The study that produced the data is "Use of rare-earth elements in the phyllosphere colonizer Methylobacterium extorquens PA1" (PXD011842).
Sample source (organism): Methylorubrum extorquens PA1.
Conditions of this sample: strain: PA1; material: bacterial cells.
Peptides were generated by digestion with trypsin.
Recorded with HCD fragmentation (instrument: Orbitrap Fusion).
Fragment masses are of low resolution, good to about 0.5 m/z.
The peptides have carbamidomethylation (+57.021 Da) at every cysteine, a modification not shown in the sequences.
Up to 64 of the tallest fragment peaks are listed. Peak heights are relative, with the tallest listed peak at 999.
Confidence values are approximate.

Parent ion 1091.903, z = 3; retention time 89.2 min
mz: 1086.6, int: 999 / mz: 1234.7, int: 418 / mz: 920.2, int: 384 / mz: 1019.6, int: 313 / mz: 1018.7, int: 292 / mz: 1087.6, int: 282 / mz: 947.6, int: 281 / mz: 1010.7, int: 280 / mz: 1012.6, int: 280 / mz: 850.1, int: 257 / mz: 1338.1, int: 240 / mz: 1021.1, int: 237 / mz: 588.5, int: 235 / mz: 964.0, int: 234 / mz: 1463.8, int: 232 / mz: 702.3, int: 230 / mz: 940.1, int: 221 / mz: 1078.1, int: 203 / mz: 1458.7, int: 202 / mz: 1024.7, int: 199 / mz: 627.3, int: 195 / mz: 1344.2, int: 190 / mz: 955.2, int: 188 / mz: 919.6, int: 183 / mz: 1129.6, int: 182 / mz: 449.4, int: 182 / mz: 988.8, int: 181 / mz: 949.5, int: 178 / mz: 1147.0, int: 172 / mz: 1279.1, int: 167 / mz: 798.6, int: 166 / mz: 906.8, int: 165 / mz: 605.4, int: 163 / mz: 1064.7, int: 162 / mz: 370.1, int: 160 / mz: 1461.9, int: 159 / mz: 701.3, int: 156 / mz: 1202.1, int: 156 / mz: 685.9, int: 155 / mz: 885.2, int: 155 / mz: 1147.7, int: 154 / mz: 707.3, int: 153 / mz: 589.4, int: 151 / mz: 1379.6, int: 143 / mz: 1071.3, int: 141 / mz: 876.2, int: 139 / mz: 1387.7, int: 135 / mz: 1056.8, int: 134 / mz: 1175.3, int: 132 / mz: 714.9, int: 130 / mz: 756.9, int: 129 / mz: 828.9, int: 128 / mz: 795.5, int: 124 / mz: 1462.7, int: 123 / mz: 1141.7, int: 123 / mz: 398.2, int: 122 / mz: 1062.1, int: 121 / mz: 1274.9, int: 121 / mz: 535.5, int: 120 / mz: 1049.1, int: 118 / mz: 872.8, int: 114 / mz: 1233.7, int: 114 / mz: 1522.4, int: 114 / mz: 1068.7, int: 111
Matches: {"LTVDAVKEREEWELLN(+0.98)NSQFGLLGEVAGR": "tentative, 55%", "LTVDAVKEREEWELLNN(+0.98)SQFGLLGEVAGR": "speculative, 20%", "LTVDAVKEREEWELLNNSQFGLLGEVAGR at M+1": "speculative, 5%", "something else": "speculative, 20%"}
Observed mass: 3272.687 Da
Identified fragments for the leading candidate:
588.5 → y6
1018.7 → y10
1233.7 → y12
1387.7 → y24++
949.5 → y25+++
1141.7 → b10
906.8 → b15++
964.0 → b16++
1021.1 → b17++
1064.7 → b18++
1202.1 → b20++
1344.2 → b23++
955.2 → b16-H2O++
850.1 → b14++ or y22+++